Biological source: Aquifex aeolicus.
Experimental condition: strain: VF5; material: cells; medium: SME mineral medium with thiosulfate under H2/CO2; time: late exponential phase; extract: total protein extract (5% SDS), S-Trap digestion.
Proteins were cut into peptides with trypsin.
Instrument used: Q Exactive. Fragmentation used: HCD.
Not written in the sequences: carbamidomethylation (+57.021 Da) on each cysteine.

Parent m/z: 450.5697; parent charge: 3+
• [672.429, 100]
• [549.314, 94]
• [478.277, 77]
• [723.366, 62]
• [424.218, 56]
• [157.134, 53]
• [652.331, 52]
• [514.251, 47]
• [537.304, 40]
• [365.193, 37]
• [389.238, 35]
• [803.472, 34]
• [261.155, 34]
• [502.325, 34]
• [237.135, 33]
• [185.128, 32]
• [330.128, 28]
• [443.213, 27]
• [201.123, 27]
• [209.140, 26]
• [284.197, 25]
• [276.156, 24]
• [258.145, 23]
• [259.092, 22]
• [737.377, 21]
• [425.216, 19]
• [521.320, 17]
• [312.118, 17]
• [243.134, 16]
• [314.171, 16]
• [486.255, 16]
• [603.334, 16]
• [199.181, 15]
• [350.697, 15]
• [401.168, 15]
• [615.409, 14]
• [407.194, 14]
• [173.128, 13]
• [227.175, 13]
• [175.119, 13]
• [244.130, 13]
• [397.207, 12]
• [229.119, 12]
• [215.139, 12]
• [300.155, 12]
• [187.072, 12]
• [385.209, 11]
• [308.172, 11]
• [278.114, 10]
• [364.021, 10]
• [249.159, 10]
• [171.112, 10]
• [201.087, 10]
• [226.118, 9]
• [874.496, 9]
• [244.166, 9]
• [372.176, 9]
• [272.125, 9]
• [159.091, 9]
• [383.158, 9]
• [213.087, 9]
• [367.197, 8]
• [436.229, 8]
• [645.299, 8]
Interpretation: ALEEAIADLYNK
Confidence: 99%
Modifications: none | Chemical formula: C60H96N14O21 | Error: -0.1 ppm | Bond coverage: 9 of 11 | Observed mass: 1348.687 Da | Order taken from the database: A1-L2, N11-K12
Marked peaks:
157.134	a2
185.128	b2
244.130	y2-NH3
261.155	y2
300.155	int IAD
312.118	int EEA-H2O
314.171	b3
330.128	int EEA
372.176	int LEE
385.209	int EAIA
407.194	y3-NH3
424.218	y3
443.213	b4
486.255	a5
514.251	b5
537.304	y4
652.331	y5
723.366	y6